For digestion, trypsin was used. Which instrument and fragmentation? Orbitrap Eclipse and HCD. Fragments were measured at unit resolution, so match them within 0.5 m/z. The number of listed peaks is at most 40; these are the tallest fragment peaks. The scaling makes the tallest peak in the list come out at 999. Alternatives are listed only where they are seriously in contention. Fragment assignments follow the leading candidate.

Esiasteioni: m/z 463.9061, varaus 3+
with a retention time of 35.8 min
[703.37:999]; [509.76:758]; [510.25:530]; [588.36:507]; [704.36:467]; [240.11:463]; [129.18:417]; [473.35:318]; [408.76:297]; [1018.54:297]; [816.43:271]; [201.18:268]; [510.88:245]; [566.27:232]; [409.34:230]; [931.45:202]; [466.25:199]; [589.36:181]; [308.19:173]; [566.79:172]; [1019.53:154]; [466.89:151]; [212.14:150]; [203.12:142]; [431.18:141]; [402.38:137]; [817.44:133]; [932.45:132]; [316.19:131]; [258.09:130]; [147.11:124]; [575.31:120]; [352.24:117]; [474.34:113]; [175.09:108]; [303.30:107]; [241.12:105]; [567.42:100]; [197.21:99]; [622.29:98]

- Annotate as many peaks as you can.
  509.76 (y9^2), 240.11 (b2-18), 129.18 (y1-18), 409.34 (b7^2), 308.19 (b5^2), 566.79 (y10^2), 466.89 (b8^2), 258.09 (b2), 147.11 (y1), 622.29 (b11^2 or y11-18^2)

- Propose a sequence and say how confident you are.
  1. QEDKNAMDVIVK	probable

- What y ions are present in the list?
  y1, y9 and y10.

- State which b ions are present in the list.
  b2, b5, b7 and b8.

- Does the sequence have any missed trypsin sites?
  Cleavage was missed after K4, for a total of 1.

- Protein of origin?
  Deoxyribonuclease gamma (DNASE1L3, Q13609), residues 36 to 47.